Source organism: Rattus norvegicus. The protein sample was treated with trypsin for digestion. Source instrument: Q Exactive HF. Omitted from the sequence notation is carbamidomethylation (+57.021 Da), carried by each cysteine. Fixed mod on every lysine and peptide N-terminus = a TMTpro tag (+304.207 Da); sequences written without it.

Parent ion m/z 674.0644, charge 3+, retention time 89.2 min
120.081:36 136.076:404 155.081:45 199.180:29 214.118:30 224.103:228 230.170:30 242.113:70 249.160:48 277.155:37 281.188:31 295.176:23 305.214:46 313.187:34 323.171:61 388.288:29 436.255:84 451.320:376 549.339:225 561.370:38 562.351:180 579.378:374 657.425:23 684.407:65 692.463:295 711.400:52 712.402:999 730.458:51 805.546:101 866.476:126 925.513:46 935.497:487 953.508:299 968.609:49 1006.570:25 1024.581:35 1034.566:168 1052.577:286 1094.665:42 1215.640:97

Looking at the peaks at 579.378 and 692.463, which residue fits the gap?
Observed difference: 113.085. Matching residue: leucine or isoleucine (L/I). Residue mass: 113.084.

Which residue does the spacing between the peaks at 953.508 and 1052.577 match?
gap=99.069; residue=valine (V); residue mass=99.068

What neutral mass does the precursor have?
That works out to 2019.171 Da: (m/z − 1.00728) × 3.

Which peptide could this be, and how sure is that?
MLYPGSVYLLQK
Probability correct: 0.99

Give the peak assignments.
Imm-Y 136.076
internal-PG 155.081
internal-PGS-H2O 224.103
internal-PGS 242.113
internal-LY-CO 249.160
internal-LY 277.155
intact tag 305.214
b1 436.255
y1 451.320
b2 549.339
y2-H2O 561.370
y2-NH3 562.351
y2 579.378
a3 684.407
y3 692.463
b3 712.402
y4 805.546
b5 866.476
a6 925.513
b6-H2O 935.497
b6 953.508
y5 968.609
a7 1024.581
b7-H2O 1034.566
b7 1052.577
b8 1215.640

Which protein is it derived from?
Phosphatidylserine lipase ABHD16A (Abhd16a, Q6MG55), residues 220 to 231 (shared; other genes: 1).

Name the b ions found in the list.
b1, b2, b3, b5, b6, b7 and b8.

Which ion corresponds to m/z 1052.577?
The ion at m/z 1052.577 is b7, corresponding to the first 7 residues (MLYPGSV), charge 1+.

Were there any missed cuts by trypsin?
None.